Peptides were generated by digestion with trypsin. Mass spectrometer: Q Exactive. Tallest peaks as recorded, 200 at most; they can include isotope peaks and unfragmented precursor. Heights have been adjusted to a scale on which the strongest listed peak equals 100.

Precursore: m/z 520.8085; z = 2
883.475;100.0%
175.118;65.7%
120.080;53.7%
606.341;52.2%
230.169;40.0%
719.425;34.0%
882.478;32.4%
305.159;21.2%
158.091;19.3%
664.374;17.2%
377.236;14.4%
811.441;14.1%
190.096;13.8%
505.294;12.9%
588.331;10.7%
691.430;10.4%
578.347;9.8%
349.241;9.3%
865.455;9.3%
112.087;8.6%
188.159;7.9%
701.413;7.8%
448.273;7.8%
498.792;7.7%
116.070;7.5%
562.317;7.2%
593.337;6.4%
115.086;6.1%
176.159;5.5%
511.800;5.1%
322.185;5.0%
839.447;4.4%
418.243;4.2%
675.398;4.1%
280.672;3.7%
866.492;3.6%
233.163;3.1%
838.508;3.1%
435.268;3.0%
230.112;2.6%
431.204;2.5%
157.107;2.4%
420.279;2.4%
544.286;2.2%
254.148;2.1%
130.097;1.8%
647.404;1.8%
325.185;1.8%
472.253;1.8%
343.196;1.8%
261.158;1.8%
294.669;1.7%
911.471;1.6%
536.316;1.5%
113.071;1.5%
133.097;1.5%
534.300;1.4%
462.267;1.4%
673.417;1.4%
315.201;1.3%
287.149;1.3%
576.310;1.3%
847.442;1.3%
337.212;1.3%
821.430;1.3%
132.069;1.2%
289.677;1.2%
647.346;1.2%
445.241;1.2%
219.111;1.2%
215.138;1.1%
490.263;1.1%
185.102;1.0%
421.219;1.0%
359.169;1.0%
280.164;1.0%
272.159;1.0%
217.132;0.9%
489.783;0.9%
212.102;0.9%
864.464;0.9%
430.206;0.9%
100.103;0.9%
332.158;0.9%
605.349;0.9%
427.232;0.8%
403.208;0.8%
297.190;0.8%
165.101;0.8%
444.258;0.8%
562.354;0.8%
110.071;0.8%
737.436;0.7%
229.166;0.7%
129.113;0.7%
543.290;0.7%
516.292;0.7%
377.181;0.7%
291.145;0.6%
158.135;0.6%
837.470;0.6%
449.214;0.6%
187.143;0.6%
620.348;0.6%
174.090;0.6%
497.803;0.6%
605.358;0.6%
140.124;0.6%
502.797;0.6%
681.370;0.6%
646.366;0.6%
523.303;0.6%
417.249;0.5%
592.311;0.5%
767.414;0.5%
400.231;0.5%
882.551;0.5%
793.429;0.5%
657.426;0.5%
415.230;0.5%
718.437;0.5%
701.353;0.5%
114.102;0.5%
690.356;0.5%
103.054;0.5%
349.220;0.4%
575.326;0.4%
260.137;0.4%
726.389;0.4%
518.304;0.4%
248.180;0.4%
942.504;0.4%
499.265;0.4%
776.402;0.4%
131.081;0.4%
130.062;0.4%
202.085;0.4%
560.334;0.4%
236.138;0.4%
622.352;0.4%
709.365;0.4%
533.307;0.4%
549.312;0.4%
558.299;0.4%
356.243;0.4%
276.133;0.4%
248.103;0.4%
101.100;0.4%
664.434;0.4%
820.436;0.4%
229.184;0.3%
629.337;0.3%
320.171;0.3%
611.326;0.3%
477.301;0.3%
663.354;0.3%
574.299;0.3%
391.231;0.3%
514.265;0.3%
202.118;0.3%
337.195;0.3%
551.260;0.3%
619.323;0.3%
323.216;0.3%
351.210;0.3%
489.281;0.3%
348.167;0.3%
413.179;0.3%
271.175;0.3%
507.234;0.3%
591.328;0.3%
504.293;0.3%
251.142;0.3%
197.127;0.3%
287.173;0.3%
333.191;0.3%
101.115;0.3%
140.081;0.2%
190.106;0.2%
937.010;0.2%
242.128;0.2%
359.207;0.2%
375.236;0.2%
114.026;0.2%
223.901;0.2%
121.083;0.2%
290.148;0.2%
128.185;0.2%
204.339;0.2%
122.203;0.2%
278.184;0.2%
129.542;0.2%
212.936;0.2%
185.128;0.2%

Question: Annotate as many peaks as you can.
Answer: 175.12 = y1, 120.08 = imm(F), 606.34 = b4, 230.17 = tag ion, 719.43 = b5, 305.16 = y2-NH3, 158.09 = y1-NH3, 664.37 = y6, 377.24 = b1, 505.29 = b3, 588.33 = b4-H2O, 691.43 = a5, 578.35 = a4, 349.24 = a1, 112.09 = imm(R-NH3), 701.41 = b5-H2O, 448.27 = b2, 593.34 = y5, 511.80 = parent-H2O++, 322.19 = y2, 418.24 = y3-NH3, 866.49 = b6, 233.16 = int. LF-CO, 435.27 = y3, 230.11 = int. AGT, 157.11 = y1-H2O, 420.28 = a2, 254.15 = int. GTL-H2O, 343.20 = int. AGTL, 261.16 = int. LF, 536.32 = y4, 576.31 = y5-NH3, 647.35 = y6-NH3, 215.14 = int. TL, 272.16 = int. GTL, 212.10 = int. AGT-H2O, 129.11 = imm(R), 187.14 = int. TL-CO, 646.37 = y6-H2O, 575.33 = y5-H2O, 518.30 = y4-H2O, 477.30 = a3, 197.13 = int. TL-H2O, 121.08 = imm(F) M+1

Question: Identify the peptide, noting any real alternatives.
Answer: (+229.16)-FAGTLFR - 0.99

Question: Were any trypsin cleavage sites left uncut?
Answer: The peptide contains none.

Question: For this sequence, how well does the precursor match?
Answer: From the calculated m/z, 520.8082, an error of +0.7 ppm follows.

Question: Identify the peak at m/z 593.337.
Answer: The identity of the m/z 593.337 peak is y5: the last 5 residues (GTLFR), charge 1+.

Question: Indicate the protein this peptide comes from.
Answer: PLAC domain-containing protein (NEMVEDRAFT_v1g99266, A7RZX8), residues 186 to 192.